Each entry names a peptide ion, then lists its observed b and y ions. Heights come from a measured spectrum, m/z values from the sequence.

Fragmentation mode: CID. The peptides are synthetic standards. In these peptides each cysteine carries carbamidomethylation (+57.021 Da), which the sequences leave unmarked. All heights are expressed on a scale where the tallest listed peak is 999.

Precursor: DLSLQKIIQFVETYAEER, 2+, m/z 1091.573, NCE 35
429.234 20 b4
433.204 30 y3
504.241 60 y4
557.293 60 b5
667.305 110 y5
685.388 60 b6
768.352 240 y6
798.472 360 b7
813.430 130 y13++
839.956 20 b14++
877.460 60 y14++
897.395 320 y7
911.556 250 b8
934.002 60 y15++
977.518 170 y16++
996.463 290 y8
1004.517 20 b17++
1034.060 539 y17++
1039.615 110 b9
1143.532 490 y9
1186.683 70 b10
1271.590 599 y10
1285.751 90 b11
1384.674 999 y11
1414.794 60 b12
1497.758 579 y12
1515.842 30 b13
1625.853 180 y13
1678.905 30 b14
1749.942 20 b15
1753.912 50 y14
1878.985 40 b16

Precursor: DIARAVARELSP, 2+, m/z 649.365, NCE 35
203.103 10 y2
229.118 10 b2
427.254 50 b8++
456.257 30 b4
491.775 80 b9++
499.791 30 y9++
527.294 20 b5
535.309 30 y10++
548.317 40 b10++
591.833 999 b11++
601.330 569 y5
626.362 50 b6
672.367 30 y6
697.399 30 b7
771.436 50 y7
842.473 90 y8

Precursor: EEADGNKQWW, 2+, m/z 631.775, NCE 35
205.097 669 y1
259.092 82 b2
330.130 93 b3
372.662 21 b7++
381.190 93 y5++
391.176 783 y2
409.701 31 y6++
445.157 72 b4
467.214 82 y7++
502.178 227 b5
519.235 103 y3
529.731 494 b9++
567.254 51 y9++
616.221 93 b6
647.330 371 y4
744.316 93 b7
761.373 62 y5
818.394 381 y6
872.374 391 b8
933.421 340 y7
1004.458 299 y8
1058.454 999 b9

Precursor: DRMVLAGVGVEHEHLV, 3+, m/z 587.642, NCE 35
231.170 40 y2
272.135 30 b2
317.669 20 y5++
343.686 20 b6++
368.229 40 y3
372.197 40 b7++
382.190 30 y6++
403.176 30 b3
421.731 60 b8++
431.725 30 y7++
450.242 50 b9++
460.235 90 y8++
497.272 50 y4
499.776 40 b10++
502.244 120 b4
509.769 60 y9++
538.280 380 y10++
564.298 80 b11++
573.799 80 y11++
615.328 40 b5
630.341 20 y12++
632.827 70 b12++
634.331 60 y5
679.875 10 y13++
686.365 60 b6
697.348 130 b13++
743.387 170 b7
745.395 70 y14++
763.373 90 y6
765.878 999 b14++
822.420 70 b15++
823.446 100 y15++
842.455 90 b8
862.442 30 y7
899.477 90 b9
919.463 120 y8
998.545 20 b10
1075.553 30 y10
1127.588 20 b11

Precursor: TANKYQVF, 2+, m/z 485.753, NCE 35
166.086 409 y1
173.092 132 b2
265.155 193 y2
287.135 24 b3
353.680 84 b6++
393.213 72 y3
399.711 36 y6++
403.214 999 b7++
415.230 60 b4
435.229 36 y7++
556.277 48 y4
578.293 36 b5
684.372 48 y5
706.352 385 b6
798.414 518 y6
805.420 831 b7